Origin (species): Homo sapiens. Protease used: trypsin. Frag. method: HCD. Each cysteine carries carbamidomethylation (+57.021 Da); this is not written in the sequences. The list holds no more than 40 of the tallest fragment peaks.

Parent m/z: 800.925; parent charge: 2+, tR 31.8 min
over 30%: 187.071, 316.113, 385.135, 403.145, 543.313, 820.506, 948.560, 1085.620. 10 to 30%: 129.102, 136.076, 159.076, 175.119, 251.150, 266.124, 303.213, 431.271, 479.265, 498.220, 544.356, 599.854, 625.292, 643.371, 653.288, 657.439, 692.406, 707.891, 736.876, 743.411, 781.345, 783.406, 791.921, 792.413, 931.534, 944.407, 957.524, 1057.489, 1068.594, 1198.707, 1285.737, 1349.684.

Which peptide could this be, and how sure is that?
DAESIHQYLLQRK
Confidence in the match: confident
Other contenders: -

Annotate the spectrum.
303.213 [y2 +RK]; 431.271 [y3 +Q]; 544.356 [y4 +L]; 657.439 [y5 +L]; 820.506 [y6 +Y]; 948.560 [y7 +Q]; 1085.620 [y8 +H]; 543.313 [y8++]; 1198.707 [y9 +I]; 599.854 [y9++]; 1285.737 [y10 +S]; 643.371 [y10++]; 707.891 [y11++ +E]; 743.411 [y12++ +A]; 187.071 [b2 +DA]; 316.113 [b3 +E]; 403.145 [b4 +S]; 653.288 [b6 +IH]; 781.345 [b7 +Q]; 944.407 [b8 +Y]; 1057.489 [b9 +L]; 129.102 [y1-H2O]; 931.534 [y7-NH3]; 1068.594 [y8-NH3]; 385.135 [b4-H2O]; 498.220 [b5-H2O]; 159.076 [a2]; 625.292 [a6]; 791.921 [precursor-H2O++]; 792.413 [precursor-NH3++]; 251.150 [int. IH]; 266.124 [int. HQ]; 136.076 [Y immonium]

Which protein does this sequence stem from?
Puromycin-sensitive aminopeptidase (NPEPPS, P55786), residues 901 to 913.

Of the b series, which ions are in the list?
b2, b3, b4, b6, b7, b8 and b9.

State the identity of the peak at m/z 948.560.
The identity of the m/z 948.560 peak is y7: the last 7 residues (QYLLQRK), charge 1+.

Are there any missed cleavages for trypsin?
Cleavage did not occur after R12; the total is 1.